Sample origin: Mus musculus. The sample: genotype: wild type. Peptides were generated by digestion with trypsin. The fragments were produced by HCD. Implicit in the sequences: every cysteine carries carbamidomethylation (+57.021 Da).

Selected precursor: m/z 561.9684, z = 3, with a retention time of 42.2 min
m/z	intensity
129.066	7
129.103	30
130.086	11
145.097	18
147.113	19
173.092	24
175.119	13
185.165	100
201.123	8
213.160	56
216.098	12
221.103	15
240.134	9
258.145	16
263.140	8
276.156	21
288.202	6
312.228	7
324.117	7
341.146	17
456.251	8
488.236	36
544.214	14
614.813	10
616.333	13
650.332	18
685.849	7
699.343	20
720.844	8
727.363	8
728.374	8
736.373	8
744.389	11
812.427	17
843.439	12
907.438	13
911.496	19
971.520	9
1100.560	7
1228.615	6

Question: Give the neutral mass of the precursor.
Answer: 1682.883 Da [(m/z − 1.00728) × 3].

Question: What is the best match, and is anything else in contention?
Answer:
  IVTAAGAENIQKPDEK, probability 0.99

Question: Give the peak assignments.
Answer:
m/z 129.066: AG internal
m/z 129.103: y1-H2O
m/z 130.086: y1-NH3
m/z 145.097: TA-CO internal
m/z 147.113: y1
m/z 173.092: TA internal
m/z 185.165: a2
m/z 201.123: VT internal
m/z 213.160: b2
m/z 258.145: y2-H2O
m/z 276.156: y2
m/z 488.236: y4
m/z 614.813: y11++
m/z 616.333: y5
m/z 650.332: y12++
m/z 685.849: y13++
m/z 727.363: y6-NH3
m/z 736.373: y14++
m/z 744.389: y6
m/z 971.520: y8
m/z 1100.560: y9
m/z 1228.615: y11